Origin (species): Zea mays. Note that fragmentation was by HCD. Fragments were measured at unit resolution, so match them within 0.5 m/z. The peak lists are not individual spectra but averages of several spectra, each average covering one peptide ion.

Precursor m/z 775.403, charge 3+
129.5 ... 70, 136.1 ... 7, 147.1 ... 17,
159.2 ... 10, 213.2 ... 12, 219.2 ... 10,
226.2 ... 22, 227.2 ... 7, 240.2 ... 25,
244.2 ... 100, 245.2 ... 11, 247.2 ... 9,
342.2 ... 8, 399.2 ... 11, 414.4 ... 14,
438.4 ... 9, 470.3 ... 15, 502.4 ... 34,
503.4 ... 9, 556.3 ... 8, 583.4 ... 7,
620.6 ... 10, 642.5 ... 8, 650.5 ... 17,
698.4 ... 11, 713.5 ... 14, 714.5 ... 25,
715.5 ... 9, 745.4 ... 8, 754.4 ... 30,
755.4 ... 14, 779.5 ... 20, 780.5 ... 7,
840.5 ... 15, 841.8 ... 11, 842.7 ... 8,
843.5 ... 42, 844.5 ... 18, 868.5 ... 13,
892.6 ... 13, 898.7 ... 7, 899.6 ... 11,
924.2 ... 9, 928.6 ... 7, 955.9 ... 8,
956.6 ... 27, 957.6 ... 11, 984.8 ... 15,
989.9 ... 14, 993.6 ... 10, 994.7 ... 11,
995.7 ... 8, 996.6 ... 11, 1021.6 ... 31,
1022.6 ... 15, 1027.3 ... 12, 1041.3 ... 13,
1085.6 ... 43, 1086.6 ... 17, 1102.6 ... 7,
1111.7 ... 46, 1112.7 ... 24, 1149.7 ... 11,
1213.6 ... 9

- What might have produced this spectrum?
  M[Oxidation]RVVPDEIEKPDWALDGIPK [firm]

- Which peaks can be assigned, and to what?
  {"147.1": "y1", "159.2": "Imm-W", "226.2": "y2-H2O", "244.2": "y2", "414.4": "y4", "502.4": "b4", "503.4": "b4 iso1", "556.3": "y10++", "620.6": "y11++", "642.5": "y6", "713.5": "y7", "714.5": "b6", "715.5": "b6 iso1", "843.5": "b7", "844.5": "b7 iso1", "898.7": "b15++", "899.6": "y8", "928.6": "a8", "956.6": "b8", "957.6": "b8 iso1", "984.8": "b17++", "996.6": "y9-H2O", "1041.3": "b18++", "1085.6": "b9", "1086.6": "b9 iso1", "1111.7": "y10", "1112.7": "y10 iso1", "1213.6": "b10"}